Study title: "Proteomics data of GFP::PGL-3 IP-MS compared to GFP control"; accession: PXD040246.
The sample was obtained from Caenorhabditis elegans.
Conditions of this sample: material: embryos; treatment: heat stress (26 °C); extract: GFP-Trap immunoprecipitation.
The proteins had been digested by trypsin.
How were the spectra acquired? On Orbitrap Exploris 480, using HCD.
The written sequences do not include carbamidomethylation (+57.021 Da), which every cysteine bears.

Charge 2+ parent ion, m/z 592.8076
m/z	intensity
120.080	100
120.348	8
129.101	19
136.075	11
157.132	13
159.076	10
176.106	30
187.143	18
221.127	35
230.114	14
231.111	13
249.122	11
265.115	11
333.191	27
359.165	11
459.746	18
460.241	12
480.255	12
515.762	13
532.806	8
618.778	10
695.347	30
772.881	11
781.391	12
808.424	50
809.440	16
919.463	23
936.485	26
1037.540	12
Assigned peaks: 333.191 y2 +WK | 480.255 y3 +F | 695.347 y5 +SQ | 808.424 y6 +L | 936.485 y7 +Q | 1037.540 y8 +T | 249.122 b2 +FT | 129.101 y1-H2O | 919.463 y7-NH3 | 459.746 y7-H2O++ | 460.241 y7-NH3++ | 231.111 b2-H2O | 359.165 b3-H2O | 221.127 a2 | 230.114 int. TQ | 120.080 imm. F
ID: FTQLSQFWK
Probability: 0.99
Lower-ranked matches: n/a
Precursor error: -1.6 ppm; Bonds covered: 6 of 8; Source protein: Huntington interacting protein related 1 (hipr-1, Q02328); Protein positions: 96-104; Observed mass: 1183.601 Da